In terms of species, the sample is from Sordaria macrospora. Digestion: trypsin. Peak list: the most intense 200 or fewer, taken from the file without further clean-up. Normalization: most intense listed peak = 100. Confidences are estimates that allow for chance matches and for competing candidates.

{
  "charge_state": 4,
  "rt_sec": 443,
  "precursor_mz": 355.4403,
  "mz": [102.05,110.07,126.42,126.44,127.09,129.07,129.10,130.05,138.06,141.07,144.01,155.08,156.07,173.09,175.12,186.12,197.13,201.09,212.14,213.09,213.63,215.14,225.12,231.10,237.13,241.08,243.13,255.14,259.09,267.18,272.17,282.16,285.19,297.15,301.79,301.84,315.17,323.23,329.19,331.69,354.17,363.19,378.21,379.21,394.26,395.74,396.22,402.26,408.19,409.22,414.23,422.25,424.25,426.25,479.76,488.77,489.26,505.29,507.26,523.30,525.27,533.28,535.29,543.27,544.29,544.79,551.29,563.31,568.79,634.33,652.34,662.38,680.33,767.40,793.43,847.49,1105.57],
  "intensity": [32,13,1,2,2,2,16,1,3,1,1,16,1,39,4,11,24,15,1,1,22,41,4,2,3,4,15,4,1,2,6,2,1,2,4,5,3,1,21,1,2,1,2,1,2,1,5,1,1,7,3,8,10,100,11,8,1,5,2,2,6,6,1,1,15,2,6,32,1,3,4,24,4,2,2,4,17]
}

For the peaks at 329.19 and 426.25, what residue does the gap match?
Gap of 97.06 observed, consistent with residue mass 97.05 for proline (P).

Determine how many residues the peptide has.
13 residues.

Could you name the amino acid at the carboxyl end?
Arginine (R).

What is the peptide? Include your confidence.
AELEEGKVHPGPR
Estimated confidence: secure, 99%

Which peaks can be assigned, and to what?
imm. H at 110.07, internal-PG-CO at 127.09, internal-PG at 155.08, a2 at 173.09, y1 at 175.12, internal-GK at 186.12, b2 at 201.09, y4++ at 213.63, internal-EL-CO at 215.14, internal-EL-H2O at 225.12, internal-EE-CO at 231.10, internal-VH at 237.13, internal-EE-H2O at 241.08, internal-EL at 243.13, y2-NH3 at 255.14, internal-EE at 259.09, y2 at 272.17, y5++ at 282.16, internal-GKV at 285.19, internal-EGK-H2O at 297.15, internal-EGK at 315.17, y3 at 329.19, y6++ at 331.69, y7++ at 395.74, y4-NH3 at 409.22, internal-EGKV at 414.23, y8++ at 424.25, y4 at 426.25, y9-H2O++ at 479.76, y9++ at 488.77, y10-H2O++ at 544.29, y10-H2O++ 13C at 544.79, y5 at 563.31, y6 at 662.38, y8 at 847.49, y10 at 1105.57